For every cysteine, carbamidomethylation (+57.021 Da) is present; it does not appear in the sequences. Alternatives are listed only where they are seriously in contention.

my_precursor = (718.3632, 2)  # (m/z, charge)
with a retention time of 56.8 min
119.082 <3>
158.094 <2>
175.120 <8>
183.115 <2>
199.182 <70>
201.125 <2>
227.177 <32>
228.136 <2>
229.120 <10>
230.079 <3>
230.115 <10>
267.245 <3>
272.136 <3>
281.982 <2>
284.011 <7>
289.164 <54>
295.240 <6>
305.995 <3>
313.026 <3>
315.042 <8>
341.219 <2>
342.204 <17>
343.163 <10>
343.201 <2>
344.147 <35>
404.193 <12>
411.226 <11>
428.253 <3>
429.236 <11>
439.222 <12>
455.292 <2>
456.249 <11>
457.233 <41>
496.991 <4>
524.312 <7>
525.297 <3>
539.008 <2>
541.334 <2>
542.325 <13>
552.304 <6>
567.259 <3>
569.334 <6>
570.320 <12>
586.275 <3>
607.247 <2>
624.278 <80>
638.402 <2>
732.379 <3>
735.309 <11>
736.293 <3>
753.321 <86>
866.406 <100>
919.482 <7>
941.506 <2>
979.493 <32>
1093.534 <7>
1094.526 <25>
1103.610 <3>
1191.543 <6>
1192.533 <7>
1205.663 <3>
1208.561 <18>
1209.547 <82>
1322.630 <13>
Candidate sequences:
1. ILDN(+0.98)LLEGYDNR [0.99]
PTMs: deamidation on N4; Monoisotopic mass: 1434.6991 Da; Precursor error: +8.9 ppm; Intensity explained: 82%; Protein: Gamma-aminobutyric acid receptor subunit alpha-6 (GABRA6, Q16445); Location: 35-46; Taxon: Homo sapiens; Order not fixed by the main ion series: none
Interpreted peaks: {"y7": 866.41, "y6": 753.32, "y10": 1209.55, "y5": 624.28, "a2": 199.18, "y2": 289.16, "b4": 457.23, "int. LDN(+0.98)": 344.15, "y8": 979.49, "b2": 227.18, "y9": 1094.53, "b3": 342.20, "y11": 1322.63, "a5": 542.33, "b5": 570.32, "b4-H2O": 439.22, "y3": 404.19, "y6-H2O": 735.31, "a4": 429.24, "int. LD": 229.12, "y1": 175.12, "y10-H2O": 1191.54, "b5-H2O": 552.30, "y6-NH3": 736.29, "y4": 567.26, "y2-NH3": 272.14, "int. DN": 230.08, "y5-NH3": 607.25, "int. LD-CO": 201.13, "y1-NH3": 158.09}

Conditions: Sample from Homo sapiens. Digestion was done with trypsin. Fragmentation = HCD.